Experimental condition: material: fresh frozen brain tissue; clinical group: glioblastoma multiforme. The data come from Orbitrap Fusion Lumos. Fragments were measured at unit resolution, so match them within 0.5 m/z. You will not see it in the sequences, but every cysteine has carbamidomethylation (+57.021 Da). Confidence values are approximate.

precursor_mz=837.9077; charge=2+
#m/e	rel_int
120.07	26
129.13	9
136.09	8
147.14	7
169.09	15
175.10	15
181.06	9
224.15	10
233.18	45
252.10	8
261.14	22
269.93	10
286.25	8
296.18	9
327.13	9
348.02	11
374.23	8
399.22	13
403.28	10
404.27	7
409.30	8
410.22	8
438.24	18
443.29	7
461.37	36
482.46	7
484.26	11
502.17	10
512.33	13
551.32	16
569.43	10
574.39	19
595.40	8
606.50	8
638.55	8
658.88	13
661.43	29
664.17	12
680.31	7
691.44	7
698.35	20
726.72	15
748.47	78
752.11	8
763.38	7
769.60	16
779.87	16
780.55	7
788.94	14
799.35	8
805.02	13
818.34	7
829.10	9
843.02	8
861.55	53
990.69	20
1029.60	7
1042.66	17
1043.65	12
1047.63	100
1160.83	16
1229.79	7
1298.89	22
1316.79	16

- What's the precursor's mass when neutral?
  First m/z − 1.00728, then × 2: 1673.801 Da.

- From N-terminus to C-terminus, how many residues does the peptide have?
  15 amino acid residues.

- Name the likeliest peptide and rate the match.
  LFSS(+79.97)LGELSSISAQR
Match probability: 85%
Alternative assignments: LFS(+79.97)SLGELSSISAQR (15%)

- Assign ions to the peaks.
  175.10 y1, 374.23 y3, 461.37 y4, 574.39 y5, 661.43 y6, 748.47 y7, 861.55 y8, 990.69 y9, 1047.63 y10, 1160.83 y11, 261.14 b2, 286.25 y2-NH3, 443.29 y4-H2O, 1029.60 y10-H2O, 1229.79 y12-H3PO4, 1316.79 y13-H3PO4, 658.88 y13-H3PO4++, 233.18 a2, 788.94 precursor-H3PO4++, 829.10 precursor-H2O++, 120.07 imm F

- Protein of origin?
  SH3 and multiple ankyrin repeat domains protein 3 (SHANK3, Q9BYB0), residues 1611 to 1625.